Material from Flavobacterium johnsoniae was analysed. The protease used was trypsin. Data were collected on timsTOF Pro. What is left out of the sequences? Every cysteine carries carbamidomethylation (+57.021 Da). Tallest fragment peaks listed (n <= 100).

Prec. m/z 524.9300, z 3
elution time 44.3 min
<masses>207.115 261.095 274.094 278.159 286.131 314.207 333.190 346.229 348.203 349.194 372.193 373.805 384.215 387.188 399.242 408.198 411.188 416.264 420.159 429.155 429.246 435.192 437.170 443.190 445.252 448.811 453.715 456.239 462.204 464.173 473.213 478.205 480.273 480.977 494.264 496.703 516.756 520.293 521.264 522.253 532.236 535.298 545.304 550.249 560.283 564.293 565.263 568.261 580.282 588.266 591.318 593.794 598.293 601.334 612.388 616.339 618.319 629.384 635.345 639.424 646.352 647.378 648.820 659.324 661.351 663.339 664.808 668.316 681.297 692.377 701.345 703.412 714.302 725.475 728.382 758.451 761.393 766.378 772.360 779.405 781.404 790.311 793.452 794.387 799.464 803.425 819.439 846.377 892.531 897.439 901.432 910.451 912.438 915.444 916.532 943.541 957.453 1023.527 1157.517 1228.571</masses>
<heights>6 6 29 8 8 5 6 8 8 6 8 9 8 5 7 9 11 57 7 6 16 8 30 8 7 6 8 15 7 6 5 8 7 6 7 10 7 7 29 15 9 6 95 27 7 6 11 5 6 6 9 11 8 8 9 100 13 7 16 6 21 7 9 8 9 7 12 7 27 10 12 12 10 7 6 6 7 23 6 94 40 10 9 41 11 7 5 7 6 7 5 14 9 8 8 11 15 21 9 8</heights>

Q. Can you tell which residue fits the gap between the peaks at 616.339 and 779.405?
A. The peaks are 163.066 apart, matching tyrosine (Y) with residue mass 163.063.

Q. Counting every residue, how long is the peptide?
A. A total of 14 residues.

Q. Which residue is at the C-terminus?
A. It is arginine (R).

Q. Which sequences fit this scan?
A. ISDAYLMYAEAAVR
Conf.: secure
Competing matches: nothing close

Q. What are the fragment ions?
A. 616.339 (y6+) | 545.304 (y5+) | 779.405 (y7+) | 416.264 (y4+) | 794.387 (b7+) | 437.170 (internal SDAY) | 550.249 (b5+) | 766.378 (a7+) | 1023.527 (y9+) | 635.345 (a6+) | 522.253 (a5+) | 957.453 (b8+) | 910.451 (y8+) | 593.794 (y10++) | 408.198 (internal YLM) | 532.236 (b5-H2O+) | 1157.517 (b10+) | 1228.571 (b11+) | 663.339 (b6+) | 399.242 (y4-NH3+) | 761.393 (y7-H2O+) | 387.188 (b4+)

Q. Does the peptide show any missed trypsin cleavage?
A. No site was missed.

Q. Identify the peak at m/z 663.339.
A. You are looking at b6+ at m/z 663.339, which corresponds to the first 6 residues (ISDAYL), charge 1+.

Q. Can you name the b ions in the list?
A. b4, b5, b6, b7, b8, b10 and b11.